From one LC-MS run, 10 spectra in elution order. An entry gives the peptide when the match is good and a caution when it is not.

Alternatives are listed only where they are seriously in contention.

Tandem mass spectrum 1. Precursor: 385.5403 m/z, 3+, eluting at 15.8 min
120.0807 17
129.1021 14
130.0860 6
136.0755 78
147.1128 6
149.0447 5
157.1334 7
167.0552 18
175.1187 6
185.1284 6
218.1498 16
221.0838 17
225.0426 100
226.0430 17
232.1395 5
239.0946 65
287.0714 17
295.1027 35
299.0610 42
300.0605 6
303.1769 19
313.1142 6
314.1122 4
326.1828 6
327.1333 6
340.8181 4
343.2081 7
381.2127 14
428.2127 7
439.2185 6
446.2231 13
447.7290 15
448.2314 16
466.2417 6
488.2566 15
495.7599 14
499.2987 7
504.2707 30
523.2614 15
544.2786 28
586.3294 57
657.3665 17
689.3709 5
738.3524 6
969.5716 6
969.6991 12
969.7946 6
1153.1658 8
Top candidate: FIRSQGYAGR
ID confidence: almost certain
PTMs: none | Share of listed intensity explained: 29% | Residues the ladder does not order: S4-Q5
Explained peaks:
120.08 imm(F)
136.08 imm(Y)
175.12 y1
232.14 y2
303.18 y3
439.22 y8-NH3²⁺
447.73 y8²⁺
448.23 y4-H2O
466.24 y4
495.76 y9-NH3²⁺
504.27 y9²⁺
523.26 y5
689.37 b6
738.35 y7
Probably mixed in: LASGVPAR/2 at m/z 385.73, with b2 185.13, y3 343.21, y5 499.30, y6 586.33, y7 657.37

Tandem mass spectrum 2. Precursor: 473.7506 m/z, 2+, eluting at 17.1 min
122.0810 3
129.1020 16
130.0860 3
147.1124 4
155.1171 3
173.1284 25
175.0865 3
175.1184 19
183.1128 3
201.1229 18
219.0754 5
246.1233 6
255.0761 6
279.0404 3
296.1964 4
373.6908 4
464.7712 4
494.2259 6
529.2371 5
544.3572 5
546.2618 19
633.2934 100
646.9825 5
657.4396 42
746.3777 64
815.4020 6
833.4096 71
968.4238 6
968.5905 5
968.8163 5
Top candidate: LSLSNQER
ID confidence: almost certain
PTMs: none | Share of listed intensity explained: 72% | Residues the ladder does not order: N5-E7
Explained peaks:
173.13 a2
175.12 y1
183.11 b2-H2O
201.12 b2
296.20 b3-H2O
373.69 y6²⁺
529.24 y4-NH3
546.26 y4
633.29 y5
746.38 y6
815.40 y7-H2O
833.41 y7

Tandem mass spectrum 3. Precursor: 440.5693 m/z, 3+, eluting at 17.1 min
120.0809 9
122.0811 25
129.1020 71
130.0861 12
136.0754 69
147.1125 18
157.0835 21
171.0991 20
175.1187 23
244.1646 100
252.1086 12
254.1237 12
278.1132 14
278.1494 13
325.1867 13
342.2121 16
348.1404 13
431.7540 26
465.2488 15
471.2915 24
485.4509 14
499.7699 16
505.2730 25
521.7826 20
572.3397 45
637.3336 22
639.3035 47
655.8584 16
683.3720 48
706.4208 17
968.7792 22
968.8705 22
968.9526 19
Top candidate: KVNYDQTNLPK
ID confidence: almost certain
PTMs: none | Share of listed intensity explained: 53% | Residues the ladder does not order: K1-N3, D5-Q6, N8-L9
Explained peaks:
129.10 y1-H2O
130.09 y1-NH3
136.08 imm(Y)
147.11 y1
244.16 y2
278.11 internal NY
325.19 b3-NH3
342.21 b3
471.29 y4
505.27 b4
572.34 y5
683.37 y6-NH3

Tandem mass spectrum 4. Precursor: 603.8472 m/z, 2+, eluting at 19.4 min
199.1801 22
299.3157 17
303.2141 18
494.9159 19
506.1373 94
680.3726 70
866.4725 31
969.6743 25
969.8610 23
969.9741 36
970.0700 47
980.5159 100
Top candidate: ILNSVYVDRK
ID confidence: highly likely
PTMs: none | Share of listed intensity explained: 48% | Residues the ladder does not order: S4-V5, Y6-D8, R9-K10
Explained peaks:
199.18 a2
303.21 y2
680.37 y5
866.47 y7
980.52 y8

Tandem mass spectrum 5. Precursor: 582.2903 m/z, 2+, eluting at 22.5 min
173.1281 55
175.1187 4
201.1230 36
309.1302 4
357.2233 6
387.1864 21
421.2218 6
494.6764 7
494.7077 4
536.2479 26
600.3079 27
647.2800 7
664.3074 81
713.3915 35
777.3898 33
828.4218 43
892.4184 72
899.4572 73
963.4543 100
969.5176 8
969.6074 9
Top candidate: SLADIQDM[+15.9949]VR
ID confidence: almost certain
PTMs: oxidation on M8 | Share of listed intensity explained: 95% | Residues the ladder does not order: S1-L2, M8-V9
Explained peaks:
173.13 a2
175.12 y1
201.12 b2
357.22 y3-CH4SO
387.19 b4
421.22 y3
536.25 y4
600.31 y5-CH4SO
647.28 y5-NH3
664.31 y5
713.39 y6-CH4SO
777.39 y6
828.42 y7-CH4SO
892.42 y7
899.46 y8-CH4SO
963.45 y8

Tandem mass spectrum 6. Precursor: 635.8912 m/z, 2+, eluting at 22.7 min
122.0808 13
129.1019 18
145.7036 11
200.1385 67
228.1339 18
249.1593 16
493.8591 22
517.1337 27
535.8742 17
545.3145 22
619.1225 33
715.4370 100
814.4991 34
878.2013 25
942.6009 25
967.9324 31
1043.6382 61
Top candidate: NITKVLGPSLTK
ID confidence: highly likely
PTMs: none | Share of listed intensity explained: 60% | Residues the ladder does not order: N1-I2, L6-K12
Explained peaks:
129.10 y1-H2O
200.14 a2
228.13 b2
715.44 y7
814.50 y8
942.60 y9
1043.64 y10

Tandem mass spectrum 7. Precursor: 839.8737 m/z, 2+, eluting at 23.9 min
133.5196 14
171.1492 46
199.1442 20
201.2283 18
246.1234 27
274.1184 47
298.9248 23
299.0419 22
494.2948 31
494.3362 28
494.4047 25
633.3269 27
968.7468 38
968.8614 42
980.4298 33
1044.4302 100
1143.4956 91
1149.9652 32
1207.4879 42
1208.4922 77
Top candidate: VVSWYDNEM[+15.9949]GYATK
ID confidence: about even
Explained peaks:
171.15 a2
199.14 b2
980.43 y9-CH4SO
1044.43 y9
1143.50 y10-CH4SO
1207.49 y10

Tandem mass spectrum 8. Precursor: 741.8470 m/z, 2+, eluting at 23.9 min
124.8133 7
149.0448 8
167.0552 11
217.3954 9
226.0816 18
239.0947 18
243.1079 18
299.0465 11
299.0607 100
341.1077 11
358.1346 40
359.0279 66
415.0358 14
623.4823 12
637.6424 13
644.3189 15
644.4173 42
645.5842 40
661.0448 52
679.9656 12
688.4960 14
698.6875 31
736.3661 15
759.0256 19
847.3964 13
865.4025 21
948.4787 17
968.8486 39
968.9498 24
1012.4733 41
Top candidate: NQDIFETVQNM[+15.9949]K
ID confidence: highly likely
PTMs: oxidation on M11 | Share of listed intensity explained: 26% | Residues the ladder does not order: N1-Q2, T7-K12
Explained peaks:
226.08 b2-NH3
243.11 b2
341.11 b3-NH3
358.13 b3
736.37 y6
847.40 y7-H2O
865.40 y7
948.48 y8-CH4SO
1012.47 y8

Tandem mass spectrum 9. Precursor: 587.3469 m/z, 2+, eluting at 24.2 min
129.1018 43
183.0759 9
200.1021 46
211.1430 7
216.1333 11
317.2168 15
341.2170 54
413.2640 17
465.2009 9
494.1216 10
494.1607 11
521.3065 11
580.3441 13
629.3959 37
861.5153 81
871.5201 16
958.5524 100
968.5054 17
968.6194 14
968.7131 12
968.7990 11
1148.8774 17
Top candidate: SKSELGALAGLK
ID confidence: highly likely
PTMs: none | Share of listed intensity explained: 40% | Residues the ladder does not order: S1-K2, E4-L5, G6-A9, G10-K12
Explained peaks:
129.10 y1-H2O
216.13 b2
317.22 y3
629.40 y7
871.52 y9
958.55 y10

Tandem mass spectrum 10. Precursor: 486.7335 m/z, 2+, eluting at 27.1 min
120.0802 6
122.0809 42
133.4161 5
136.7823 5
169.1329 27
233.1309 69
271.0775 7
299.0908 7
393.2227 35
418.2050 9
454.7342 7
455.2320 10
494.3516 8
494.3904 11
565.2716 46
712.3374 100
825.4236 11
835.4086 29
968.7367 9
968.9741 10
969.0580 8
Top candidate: M[+15.9949]LFGDAFR
ID confidence: almost certain
PTMs: oxidation on M1 | Share of listed intensity explained: 59% | Residues the ladder does not order: G4-D5, A6-R8
Explained peaks:
120.08 imm(F)
233.13 a2
393.22 y3
454.73 precursor-CH4SO²⁺
565.27 y5
712.34 y6
825.42 y7

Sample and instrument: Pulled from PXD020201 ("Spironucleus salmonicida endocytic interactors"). The biological source of the sample is Spironucleus salmonicida. Recorded for this sample: extract: native anti-HA co-immunoprecipitation eluate. Cleaved with trypsin. These spectra were measured on Orbitrap Fusion Lumos.